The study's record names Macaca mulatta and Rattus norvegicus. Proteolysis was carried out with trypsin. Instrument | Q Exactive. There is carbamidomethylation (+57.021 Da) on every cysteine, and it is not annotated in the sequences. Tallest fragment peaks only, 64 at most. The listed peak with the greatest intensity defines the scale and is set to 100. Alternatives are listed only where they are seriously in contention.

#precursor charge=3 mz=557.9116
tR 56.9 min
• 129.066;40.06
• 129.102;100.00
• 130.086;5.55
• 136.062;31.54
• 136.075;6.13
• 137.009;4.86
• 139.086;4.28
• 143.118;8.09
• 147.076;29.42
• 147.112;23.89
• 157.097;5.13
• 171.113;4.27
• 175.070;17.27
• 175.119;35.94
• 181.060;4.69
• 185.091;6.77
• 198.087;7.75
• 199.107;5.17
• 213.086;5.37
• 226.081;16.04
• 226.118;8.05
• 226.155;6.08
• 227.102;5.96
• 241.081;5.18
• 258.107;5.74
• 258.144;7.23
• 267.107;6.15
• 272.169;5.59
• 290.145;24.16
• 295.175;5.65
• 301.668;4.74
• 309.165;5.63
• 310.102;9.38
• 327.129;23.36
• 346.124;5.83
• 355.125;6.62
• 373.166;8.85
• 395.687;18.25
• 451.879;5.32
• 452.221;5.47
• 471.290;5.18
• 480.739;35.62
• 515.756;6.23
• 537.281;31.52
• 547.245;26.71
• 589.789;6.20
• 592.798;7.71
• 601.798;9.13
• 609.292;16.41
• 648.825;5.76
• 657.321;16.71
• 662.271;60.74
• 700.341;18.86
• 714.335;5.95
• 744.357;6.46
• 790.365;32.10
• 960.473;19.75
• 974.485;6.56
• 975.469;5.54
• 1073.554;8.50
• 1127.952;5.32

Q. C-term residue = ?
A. R = arginine.

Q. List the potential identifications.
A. SSS[Phospho]QELGLKDQEDR
Certainty: 98%

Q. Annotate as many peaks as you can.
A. 143.118 = int(LG-CO) | 147.076 = a2 | 171.113 = int(LG) | 175.070 = b2 | 175.119 = y1 | 258.107 = int(QE) | 290.145 = y2 | 395.687 = y6 2+ | 480.739 = y8 2+ | 537.281 = y9 2+ | 547.245 = y4 | 592.798 = y10-H2O 2+ | 601.798 = y10 2+ | 657.321 = y11-NH3 2+ | 662.271 = y5 | 700.341 = y12-H3PO4 2+ | 790.365 = y6 | 960.473 = y8 | 1073.554 = y9

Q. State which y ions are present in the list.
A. y1, y2, y4, y5, y6, y8, y9 and y10.